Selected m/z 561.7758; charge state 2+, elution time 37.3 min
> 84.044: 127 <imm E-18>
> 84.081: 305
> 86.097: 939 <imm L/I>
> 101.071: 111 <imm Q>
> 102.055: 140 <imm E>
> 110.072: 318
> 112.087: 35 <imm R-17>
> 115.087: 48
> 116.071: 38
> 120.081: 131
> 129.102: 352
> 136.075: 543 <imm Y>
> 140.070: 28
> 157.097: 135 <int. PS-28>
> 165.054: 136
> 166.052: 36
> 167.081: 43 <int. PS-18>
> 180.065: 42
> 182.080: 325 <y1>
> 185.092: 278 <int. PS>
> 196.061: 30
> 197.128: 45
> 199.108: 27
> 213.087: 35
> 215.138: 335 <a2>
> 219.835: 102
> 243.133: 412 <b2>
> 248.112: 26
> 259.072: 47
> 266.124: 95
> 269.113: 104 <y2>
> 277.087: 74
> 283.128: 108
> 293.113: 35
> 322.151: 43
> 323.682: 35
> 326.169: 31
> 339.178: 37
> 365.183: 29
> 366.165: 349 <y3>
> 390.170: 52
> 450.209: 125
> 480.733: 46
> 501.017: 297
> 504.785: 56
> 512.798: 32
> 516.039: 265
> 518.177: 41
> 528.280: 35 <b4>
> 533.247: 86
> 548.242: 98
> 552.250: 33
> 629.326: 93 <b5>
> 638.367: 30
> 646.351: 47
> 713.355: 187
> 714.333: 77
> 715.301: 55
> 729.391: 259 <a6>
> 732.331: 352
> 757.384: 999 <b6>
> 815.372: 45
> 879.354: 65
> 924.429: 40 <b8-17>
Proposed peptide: LERETQPSY
Posterior probability: 0.99
Molecular formula: C48H75N13O18
Share of listed intensity explained: 56%
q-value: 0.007
From protein: RecQ-like DNA helicase BLM (BLM, P54132)

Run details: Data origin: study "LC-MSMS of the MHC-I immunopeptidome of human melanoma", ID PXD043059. Derived from Homo sapiens. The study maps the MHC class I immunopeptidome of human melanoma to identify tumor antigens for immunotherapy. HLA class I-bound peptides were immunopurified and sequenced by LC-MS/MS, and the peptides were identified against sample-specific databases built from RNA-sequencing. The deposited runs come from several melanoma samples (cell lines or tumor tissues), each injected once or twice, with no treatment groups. Sample details: extract: MHC class I immunoprecipitated peptides. Keep in mind that nobody digested this sample with a protease before measuring it. Instrument of acquisition: orbitrap.